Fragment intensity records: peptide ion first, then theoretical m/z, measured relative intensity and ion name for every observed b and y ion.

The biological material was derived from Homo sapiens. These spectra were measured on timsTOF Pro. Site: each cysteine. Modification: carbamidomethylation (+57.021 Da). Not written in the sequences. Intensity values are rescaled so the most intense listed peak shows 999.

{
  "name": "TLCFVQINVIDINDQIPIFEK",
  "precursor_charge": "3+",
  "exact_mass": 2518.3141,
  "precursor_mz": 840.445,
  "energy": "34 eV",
  "mz": [621.307, 749.365, 862.449, 1188.645, 423.224, 1075.560, 989.530, 772.422, 666.346, 874.503, 1331.684, 976.492, 1216.657, 633.361, 1103.573, 437.755, 1416.755],
  "rel": [999, 723, 703, 648, 599, 586, 558, 496, 475, 434, 393, 379, 324, 317, 317, 276, 200],
  "label": ["b5", "b6", "b7", "b10", "y3", "b9", "y8", "y13++", "y11++", "y7", "y11", "b8", "y10", "y5", "y9", "y7++", "b12"]
}

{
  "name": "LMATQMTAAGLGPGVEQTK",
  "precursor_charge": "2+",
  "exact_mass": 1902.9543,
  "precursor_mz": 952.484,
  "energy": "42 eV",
  "mz": [815.426, 985.531, 417.217, 505.262, 1228.653, 777.363, 1146.565, 545.275, 676.316, 758.404, 1127.605, 976.459, 919.438, 928.510, 1056.568, 661.352, 1359.694],
  "rel": [999, 883, 859, 859, 821, 782, 767, 728, 697, 697, 612, 604, 457, 457, 372, 364, 341],
  "label": ["y8", "y10", "b4", "y4", "y13", "b7", "b12", "b5", "b6", "y7", "y12", "b10", "b9", "y9", "y11", "y6", "y14"]
}

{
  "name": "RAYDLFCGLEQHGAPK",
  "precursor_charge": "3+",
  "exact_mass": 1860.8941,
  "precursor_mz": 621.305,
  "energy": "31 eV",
  "mz": [506.236, 936.490, 766.384, 774.357, 809.875, 391.209, 1096.524, 548.764, 492.224, 879.468, 622.298, 637.342, 983.440, 1353.626, 766.388, 244.166, 926.419, 509.283, 619.320, 1096.520, 372.224, 1225.567],
  "rel": [999, 978, 769, 738, 727, 633, 601, 570, 555, 471, 403, 392, 392, 392, 382, 371, 314, 303, 303, 251, 178, 68],
  "label": ["b4", "y9", "y7", "b13++", "b14++", "b3", "b9", "y10++", "b8++", "y8", "y11++", "y6", "b8", "b11", "b6", "y2", "b7", "y5", "b5", "y10", "y4", "b10"]
}

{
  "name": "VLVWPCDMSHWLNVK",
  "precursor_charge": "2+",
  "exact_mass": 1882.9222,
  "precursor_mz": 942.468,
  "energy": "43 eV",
  "mz": [473.308, 312.228, 659.388, 360.224, 1289.577, 1001.458, 498.307, 796.446, 1386.629, 883.478, 870.418],
  "rel": [999, 628, 587, 547, 506, 439, 391, 391, 378, 297, 74],
  "label": ["y4", "b3", "y5", "y3", "y10", "b8", "b4", "y6", "y11", "y7", "b7"]
}

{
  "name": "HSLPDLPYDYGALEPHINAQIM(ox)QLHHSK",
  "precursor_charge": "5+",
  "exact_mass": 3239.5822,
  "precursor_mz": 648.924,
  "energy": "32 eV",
  "mz": [835.433, 225.098, 1159.571, 992.015, 508.263, 956.497, 749.405, 371.204, 550.262, 718.377, 663.346, 1102.057, 896.441, 1137.583],
  "rel": [999, 762, 515, 505, 474, 438, 433, 417, 412, 366, 330, 324, 314, 304],
  "label": ["y14++", "b2", "y20++", "y17++", "y4", "y16++", "y6", "y3", "b5", "y12++", "b6", "y19++", "y7", "y9"]
}

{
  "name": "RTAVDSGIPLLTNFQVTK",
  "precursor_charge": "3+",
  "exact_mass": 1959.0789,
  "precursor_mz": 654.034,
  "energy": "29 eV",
  "mz": [687.342, 612.851, 800.426, 475.287, 543.289, 1160.667, 419.227, 1063.615, 580.837, 622.356, 736.399, 837.446, 1010.563, 950.531],
  "rel": [999, 992, 943, 668, 612, 556, 549, 549, 492, 401, 366, 359, 310, 211],
  "label": ["b7", "b12++", "b8", "y4", "b5", "y10", "y7++", "y9", "y10++", "y5", "y6", "y7", "b10", "y8"]
}